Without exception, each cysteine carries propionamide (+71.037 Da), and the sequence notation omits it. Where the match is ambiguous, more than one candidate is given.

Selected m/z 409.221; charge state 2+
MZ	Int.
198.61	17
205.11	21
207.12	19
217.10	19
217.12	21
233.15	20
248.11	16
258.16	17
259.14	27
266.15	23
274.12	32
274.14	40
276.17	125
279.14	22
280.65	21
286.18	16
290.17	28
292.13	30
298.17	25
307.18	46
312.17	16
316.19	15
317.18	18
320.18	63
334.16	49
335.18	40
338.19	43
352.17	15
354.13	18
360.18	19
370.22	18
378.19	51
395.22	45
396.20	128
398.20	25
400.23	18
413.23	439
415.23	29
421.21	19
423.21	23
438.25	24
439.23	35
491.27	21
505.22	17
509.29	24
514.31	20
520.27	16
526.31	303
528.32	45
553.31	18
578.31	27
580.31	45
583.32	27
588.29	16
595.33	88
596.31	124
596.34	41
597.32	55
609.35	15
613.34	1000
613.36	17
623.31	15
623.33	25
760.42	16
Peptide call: GFSIHTR
How sure: 99%
Other candidates: none
Chemical formula: C36H56N12O10
Monoisotopic mass: 816.4242 Da
Source protein: Proteasome subunit beta type-1 (PSMB1, P20618)
Neutral mass: 816.427 Da
Order not shown by the fragments: T6-R7
Interpreted peaks: {"613.34": "y5", "413.23": "y3", "526.31": "y4", "396.20": "y3-17", "276.17": "y2", "596.31": "y5-17", "595.33": "y5-18", "320.18": "int. SIH-18", "307.18": "y5^2", "395.22": "y3-18", "338.19": "int. SIH", "439.23": "int. SIHT", "274.12": "b3-18", "292.13": "b3", "259.14": "y2-17", "298.17": "y5-18^2", "509.29": "y4-17", "258.16": "y2-18", "760.42": "y6"}

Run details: Biological source: Homo sapiens. Cortex homogenised, sarkosyl-insoluble fraction isolated by ultracentrifugation, FASP trypsin digestion with acrylamide alkylation, C18 desalting; nanoElute C18 90 min gradient on timsTOF Pro in DDA-PASEF mode. Recorded for this sample: material: cerebral cortex; clinical group: Alzheimer disease; extract: sarkosyl-insoluble fraction. The digesting enzyme was trypsin. Spectrometer: timsTOF Pro.